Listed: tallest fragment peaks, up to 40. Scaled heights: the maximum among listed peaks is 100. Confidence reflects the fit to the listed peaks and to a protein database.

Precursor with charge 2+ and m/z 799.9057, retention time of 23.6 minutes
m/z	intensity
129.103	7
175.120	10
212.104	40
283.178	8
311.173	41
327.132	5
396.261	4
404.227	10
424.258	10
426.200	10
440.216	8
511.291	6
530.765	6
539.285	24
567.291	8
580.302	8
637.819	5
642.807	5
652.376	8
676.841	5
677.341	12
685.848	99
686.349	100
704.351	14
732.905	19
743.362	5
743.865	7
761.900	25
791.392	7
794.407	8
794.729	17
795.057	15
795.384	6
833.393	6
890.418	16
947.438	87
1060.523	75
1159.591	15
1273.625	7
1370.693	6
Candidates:
1. LDPNVLGGEHYGTAR (0.99)
Modified residues: none
Chemical formula: C69H107N21O23
Error: +7.5 ppm
Intensity explained: 85%
Cleavages seen: 12 of 14
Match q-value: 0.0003
Protein: ATP synthase subunit beta (atpD, A0A4P6I4U9)
Position in protein: 355-369
Peptide ends: one end was not made by the enzyme
Stretches of unproven order: G12-A14
Fragment ions:
y1 175.120
y4 404.227
y5 567.291
y6 704.351
y7 833.393
y8 890.418
y9 947.438
y10 1060.523
y10(2+) 530.765
y11 1159.591
y11(2+) 580.302
y12 1273.625
y13 1370.693
y13(2+) 685.848
y14(2+) 743.362
b4 440.216
b5 539.285
b6 652.376
y13-18(2+) 676.841
y13-17(2+) 677.341
a5 511.291
precursor-17(2+) 791.392
internal-PN 212.104
internal-PNV 311.173
internal-DPN 327.132
internal-PNVL 424.258
internal-DPNV 426.200
y13(2+)+i 686.349
y14(2+)+i 743.865

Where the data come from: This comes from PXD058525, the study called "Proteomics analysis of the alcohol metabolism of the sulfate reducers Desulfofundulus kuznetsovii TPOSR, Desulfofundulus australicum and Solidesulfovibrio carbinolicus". Conditions of this sample: material: cells; genotype: wild type; treatment: electron donor: ethanol; dose: 20 mM; medium: sulfate basal medium with cobalt and vitamin B12; time: mid-exponential phase. Protease used: trypsin. Tandem mass spectra were obtained on Orbitrap Exploris 480 by means of HCD fragmentation.